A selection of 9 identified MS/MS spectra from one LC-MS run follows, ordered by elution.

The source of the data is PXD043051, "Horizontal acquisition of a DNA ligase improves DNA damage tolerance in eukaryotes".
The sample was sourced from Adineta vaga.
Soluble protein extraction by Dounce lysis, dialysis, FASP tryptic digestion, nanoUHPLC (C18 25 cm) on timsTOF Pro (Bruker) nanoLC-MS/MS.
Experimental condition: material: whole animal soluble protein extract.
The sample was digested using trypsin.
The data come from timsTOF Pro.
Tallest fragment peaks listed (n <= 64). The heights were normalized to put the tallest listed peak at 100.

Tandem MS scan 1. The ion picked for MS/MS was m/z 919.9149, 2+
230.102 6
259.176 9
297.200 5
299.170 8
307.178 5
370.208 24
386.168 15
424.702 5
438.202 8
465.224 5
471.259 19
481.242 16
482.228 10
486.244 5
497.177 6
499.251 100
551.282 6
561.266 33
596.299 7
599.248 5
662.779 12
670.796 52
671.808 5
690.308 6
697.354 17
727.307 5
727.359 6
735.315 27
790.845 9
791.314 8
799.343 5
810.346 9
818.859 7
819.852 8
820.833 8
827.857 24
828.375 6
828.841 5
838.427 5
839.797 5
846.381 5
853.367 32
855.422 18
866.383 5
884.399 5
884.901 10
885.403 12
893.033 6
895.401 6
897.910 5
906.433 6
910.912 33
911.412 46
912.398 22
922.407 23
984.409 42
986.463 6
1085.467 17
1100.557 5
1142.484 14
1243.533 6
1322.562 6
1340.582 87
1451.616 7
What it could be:
  ALGQEPTGTMYEEQER, near certain
Precursor error: +0.0 ppm; Order taken from the database: E13-R16
Fragment assignments: y4 (561.266), y5 (690.308), y6 (853.367), y7 (984.409), y8 (1085.467), y9 (1142.484), y10 (1243.533), y11 (1340.582), y11++ (670.796), y12++ (735.315), y13++ (799.343), y14++ (827.857), y15++ (884.399), b4 (370.208), b5 (499.251), b6 (596.299), b7 (697.354), b9 (855.422), b10 (986.463), y11-H2O (1322.562), y12-H2O (1451.616), y14-H2O++ (818.859), b5-H2O (481.242), b5-NH3 (482.228), a5 (471.259), parent-H2O++ (910.912), parent-NH3++ (911.412), int LGQ (299.170), y15++ 13C (884.901), y15++ 13C2 (885.403)

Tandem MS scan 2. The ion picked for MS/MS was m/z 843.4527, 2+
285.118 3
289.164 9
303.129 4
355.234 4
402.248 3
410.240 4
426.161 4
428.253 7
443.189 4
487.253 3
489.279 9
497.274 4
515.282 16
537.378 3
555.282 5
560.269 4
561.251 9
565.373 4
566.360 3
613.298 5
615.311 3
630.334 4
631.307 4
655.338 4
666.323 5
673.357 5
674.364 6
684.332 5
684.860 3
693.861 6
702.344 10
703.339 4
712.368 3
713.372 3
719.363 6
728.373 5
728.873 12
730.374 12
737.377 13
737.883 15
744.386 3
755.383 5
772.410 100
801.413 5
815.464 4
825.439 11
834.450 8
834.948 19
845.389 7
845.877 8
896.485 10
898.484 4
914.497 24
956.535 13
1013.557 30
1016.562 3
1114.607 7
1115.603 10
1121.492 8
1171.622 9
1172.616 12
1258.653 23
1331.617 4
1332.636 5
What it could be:
  VISQSGTGLAPWSINR, near certain
Precursor error: +0.7 ppm; Order taken from the database: V1-I2, L9-A10, P11-W12, N15-R16
Fragment assignments: y2 (289.164), y3 (402.248), y4 (489.279), y6 (772.410), y8 (956.535), y9 (1013.557), y10 (1114.607), y11 (1171.622), y12 (1258.653), y13++ (693.861), y14++ (737.377), b4 (428.253), b5 (515.282), b7 (673.357), b8 (730.374), b10 (914.497), y6-NH3 (755.383), y13-H2O++ (684.860), y14-H2O++ (728.373), y14-NH3++ (728.873), b4-H2O (410.240), b5-H2O (497.274), b6-NH3 (555.282), b7-H2O (655.338), b8-H2O (712.368), b9-H2O (825.439), b10-H2O (896.485), parent-H2O++ (834.450), parent-NH3++ (834.948), int SQS-H2O (285.118), int SQS (303.129), y14++ 13C (737.883), y11 13C (1172.616)

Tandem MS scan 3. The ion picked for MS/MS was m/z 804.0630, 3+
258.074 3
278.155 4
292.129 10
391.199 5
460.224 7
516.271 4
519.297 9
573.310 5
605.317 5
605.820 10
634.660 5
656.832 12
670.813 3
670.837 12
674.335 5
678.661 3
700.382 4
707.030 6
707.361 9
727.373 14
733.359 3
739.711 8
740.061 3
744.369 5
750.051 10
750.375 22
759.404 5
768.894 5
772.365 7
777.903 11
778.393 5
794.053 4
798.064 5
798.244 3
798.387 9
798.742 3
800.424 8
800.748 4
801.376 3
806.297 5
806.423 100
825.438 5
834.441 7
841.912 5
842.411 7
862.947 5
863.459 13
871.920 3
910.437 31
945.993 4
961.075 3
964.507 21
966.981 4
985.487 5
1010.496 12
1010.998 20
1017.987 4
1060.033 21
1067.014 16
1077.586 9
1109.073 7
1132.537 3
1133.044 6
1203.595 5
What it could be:
  YQVSIHETQDGDDRYLLVMK, very likely
Precursor error: +1.5 ppm; Order taken from the database: Y1-Q2, E7-D10, G11-D12, D13-V18
Fragment assignments: y2 (278.155), y8++ (519.297), y10++ (605.317), y14++ (841.912), y15++ (910.437), y16++ (966.981), y17++ (1010.496), y18++ (1060.033), b2 (292.129), b3 (391.199), b18++ (1067.014), b19++ (1132.537), b4-H2O (460.224), b5-H2O (573.310), parent-H2O+++ (798.064), parent-NH3+++ (798.387), y14++ 13C (842.411), y17++ 13C (1010.998), b19++ 13C (1133.044)

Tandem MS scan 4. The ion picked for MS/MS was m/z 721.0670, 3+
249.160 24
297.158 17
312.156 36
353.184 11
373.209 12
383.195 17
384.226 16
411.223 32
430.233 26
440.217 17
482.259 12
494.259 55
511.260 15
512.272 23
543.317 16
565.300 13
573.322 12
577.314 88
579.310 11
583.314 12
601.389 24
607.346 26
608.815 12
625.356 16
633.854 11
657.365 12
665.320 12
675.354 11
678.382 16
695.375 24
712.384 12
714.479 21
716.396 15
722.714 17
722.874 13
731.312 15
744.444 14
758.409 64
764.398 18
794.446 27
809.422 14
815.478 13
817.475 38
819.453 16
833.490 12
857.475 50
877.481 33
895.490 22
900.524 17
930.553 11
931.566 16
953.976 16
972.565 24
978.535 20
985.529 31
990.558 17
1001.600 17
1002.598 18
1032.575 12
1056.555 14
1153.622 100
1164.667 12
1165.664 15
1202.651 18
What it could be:
  AGAIAPVDVTIPAQVTNLGPEK, near certain
Precursor error: +0.1 ppm; Order taken from the database: A1-G2, A3-A5, P6-D8, P20-K22
Fragment assignments: y3 (373.209), y4 (430.233), y5 (543.317), y6 (657.365), y7 (758.409), y8 (857.475), y9 (985.529), y10 (1056.555), y11 (1153.622), y11++ (577.314), y12++ (633.854), y20+++ (678.382), b5 (384.226), b8 (695.375), b9 (794.446), b10 (895.490), b10-H2O (877.481), b11-H2O (990.558), int PAQ (297.158), int PVD (312.156), int APVD (383.195), int PVDV (411.223), int PVDVT (512.272), int PVDVTI (625.356)

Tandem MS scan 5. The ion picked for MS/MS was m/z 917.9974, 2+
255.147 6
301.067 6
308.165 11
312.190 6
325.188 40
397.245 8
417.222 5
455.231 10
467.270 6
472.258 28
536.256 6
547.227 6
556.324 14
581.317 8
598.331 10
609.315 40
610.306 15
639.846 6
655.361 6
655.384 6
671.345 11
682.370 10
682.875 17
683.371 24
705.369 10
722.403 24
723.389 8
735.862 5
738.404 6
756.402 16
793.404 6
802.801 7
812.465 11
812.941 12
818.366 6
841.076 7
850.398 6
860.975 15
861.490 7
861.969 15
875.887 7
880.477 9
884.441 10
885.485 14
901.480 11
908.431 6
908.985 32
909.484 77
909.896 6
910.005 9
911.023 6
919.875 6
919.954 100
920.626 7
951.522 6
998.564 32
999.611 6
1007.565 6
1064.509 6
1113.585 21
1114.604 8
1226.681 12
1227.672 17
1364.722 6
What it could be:
  NPLFHLDLTIDQVGPR, near certain
Precursor error: +3.5 ppm; Order taken from the database: P2-L3, T9-I10, Q12-R16
Fragment assignments: y5 (556.324), y6 (671.345), y8 (885.485), y9 (998.564), y10 (1113.585), y11 (1226.681), y12++ (682.370), y15++ (860.975), b3 (325.188), b4 (472.258), b5 (609.315), b6 (722.403), y2-NH3 (255.147), b3-NH3 (308.165), b4-NH3 (455.231), b6-NH3 (705.369), a5 (581.317), parent-H2O++ (908.985), parent-NH3++ (909.484), int PLFHLD (723.389), y12++ 13C (682.875), y12++ 13C2 (683.371)

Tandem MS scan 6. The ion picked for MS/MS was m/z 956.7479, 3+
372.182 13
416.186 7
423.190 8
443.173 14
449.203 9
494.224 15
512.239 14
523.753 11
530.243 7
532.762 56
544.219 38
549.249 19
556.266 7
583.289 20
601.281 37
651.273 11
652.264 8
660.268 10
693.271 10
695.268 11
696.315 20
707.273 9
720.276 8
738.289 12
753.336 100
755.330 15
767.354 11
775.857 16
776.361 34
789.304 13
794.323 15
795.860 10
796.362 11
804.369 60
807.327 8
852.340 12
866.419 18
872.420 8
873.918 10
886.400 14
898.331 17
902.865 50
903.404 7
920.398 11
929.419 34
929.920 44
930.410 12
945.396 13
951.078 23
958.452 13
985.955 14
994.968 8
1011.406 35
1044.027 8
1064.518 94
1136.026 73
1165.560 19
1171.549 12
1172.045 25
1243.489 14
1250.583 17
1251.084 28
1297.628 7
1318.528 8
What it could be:
  YGDLDSSC[Carbamidomethyl]ISYGPC[Carbamidomethyl]QTPTLGFC[Carbamidomethyl]VDR, near certain
Precursor error: +0.6 ppm; Order taken from the database: Y1-L4, D5-S7, S10-Y11, P13-Q15, P17-T18, C22-R25
Fragment assignments: y4 (549.249), y5 (696.315), y6 (753.336), y7 (866.419), y9 (1064.518), y9++ (532.762), y10 (1165.560), y10++ (583.289), y13++ (775.857), y14++ (804.369), y16++ (929.419), y17++ (985.955), b4 (449.203), b7 (738.289), b8 (898.331), b9 (1011.406), b12 (1318.528), y3-NH3 (372.182), y9-H2O++ (523.753), y13-NH3++ (767.354), y14-NH3++ (795.860), y16-H2O++ (920.398), b7-H2O (720.276), b11-H2O (1243.489), parent-NH3+++ (951.078), int GPC[Carbamidomethyl]Q (443.173), y14-NH3++ 13C (796.362), y16++ 13C (929.920)

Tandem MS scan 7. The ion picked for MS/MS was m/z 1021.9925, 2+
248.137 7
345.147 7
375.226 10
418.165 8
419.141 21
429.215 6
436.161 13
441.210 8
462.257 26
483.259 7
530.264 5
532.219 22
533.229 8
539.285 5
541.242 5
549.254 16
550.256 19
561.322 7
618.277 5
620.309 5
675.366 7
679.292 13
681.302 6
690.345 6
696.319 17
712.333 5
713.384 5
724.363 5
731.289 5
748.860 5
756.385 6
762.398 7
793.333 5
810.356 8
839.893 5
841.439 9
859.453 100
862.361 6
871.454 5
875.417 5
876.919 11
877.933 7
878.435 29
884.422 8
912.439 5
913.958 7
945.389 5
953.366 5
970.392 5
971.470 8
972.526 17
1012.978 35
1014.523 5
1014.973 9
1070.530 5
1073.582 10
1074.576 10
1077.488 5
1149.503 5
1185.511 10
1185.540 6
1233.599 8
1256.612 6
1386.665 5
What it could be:
  QFC[Carbamidomethyl]IFNC[Carbamidomethyl]TLPSNVSIDK, near certain
Precursor error: +5.0 ppm; Order taken from the database: Q1-F2, I15-K17
Fragment assignments: y3 (375.226), y4 (462.257), y5 (561.322), y6 (675.366), y7 (762.398), y8 (859.453), y9 (972.526), y10 (1073.582), y11 (1233.599), y15++ (884.422), b3 (436.161), b4 (549.254), b5 (696.319), b6 (810.356), b7 (970.392), y8-H2O (841.439), y15-H2O++ (875.417), b3-NH3 (419.141), b4-NH3 (532.219), b5-NH3 (679.292), b6-NH3 (793.333), b7-NH3 (953.366), a2 (248.137), parent-H2O++ (1012.978), y10 13C (1074.576)

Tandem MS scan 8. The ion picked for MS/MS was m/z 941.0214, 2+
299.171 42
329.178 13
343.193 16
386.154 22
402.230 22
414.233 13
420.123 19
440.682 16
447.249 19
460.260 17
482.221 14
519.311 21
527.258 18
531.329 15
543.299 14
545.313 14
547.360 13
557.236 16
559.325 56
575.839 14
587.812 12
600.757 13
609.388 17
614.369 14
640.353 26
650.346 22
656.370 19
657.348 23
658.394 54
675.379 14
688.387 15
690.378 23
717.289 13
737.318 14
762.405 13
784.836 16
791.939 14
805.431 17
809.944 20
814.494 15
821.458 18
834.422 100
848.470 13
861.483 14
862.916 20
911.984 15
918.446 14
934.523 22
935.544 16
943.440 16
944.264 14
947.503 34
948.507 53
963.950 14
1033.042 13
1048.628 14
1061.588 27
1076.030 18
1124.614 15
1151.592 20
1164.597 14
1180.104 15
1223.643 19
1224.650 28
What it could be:
  LGQFLVYLLPSSSISEK, very likely
Precursor error: -0.7 ppm; Order taken from the database: L1-Q3, F4-L5, P10-S11, S12-K17
Fragment assignments: y6 (650.346), y8 (834.422), y9 (947.503), y11 (1223.643), y14++ (791.939), b3 (299.171), b5 (559.325), b6 (658.394), b7 (821.458), a5 (531.329), y11 13C (1224.650)

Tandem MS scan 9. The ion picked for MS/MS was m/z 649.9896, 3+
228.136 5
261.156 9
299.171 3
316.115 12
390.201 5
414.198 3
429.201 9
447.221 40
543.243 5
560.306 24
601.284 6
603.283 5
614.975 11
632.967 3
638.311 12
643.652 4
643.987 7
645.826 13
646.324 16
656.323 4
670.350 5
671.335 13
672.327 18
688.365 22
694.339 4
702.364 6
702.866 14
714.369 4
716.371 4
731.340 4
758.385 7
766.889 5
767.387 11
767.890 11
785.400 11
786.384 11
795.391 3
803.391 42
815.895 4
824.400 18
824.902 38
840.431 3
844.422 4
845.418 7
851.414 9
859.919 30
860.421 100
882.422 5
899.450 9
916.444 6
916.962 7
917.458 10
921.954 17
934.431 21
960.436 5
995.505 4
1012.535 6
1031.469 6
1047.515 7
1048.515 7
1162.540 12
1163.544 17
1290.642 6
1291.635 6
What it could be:
  NLADEIKDVM[Oxidation]DQLGEGGK, very likely
Precursor error: +11.0 ppm; Order taken from the database: K7-D8, V9-M10, G16-K18
Fragment assignments: y3 (261.156), y4 (390.201), y5 (447.221), y6 (560.306), y7 (688.365), y8 (803.391), y17++ (917.458), b2 (228.136), b3 (299.171), b4 (414.198), b5 (543.243), b6 (656.323), b8 (899.450), y7-H2O (670.350), y7-NH3 (671.335), y10-H2O (1031.469), y13-H2O++ (694.339), b6-H2O (638.311), b7-NH3 (767.387), b8-NH3 (882.422), parent-H2O+++ (643.987), int ADE (316.115), int LADE (429.201)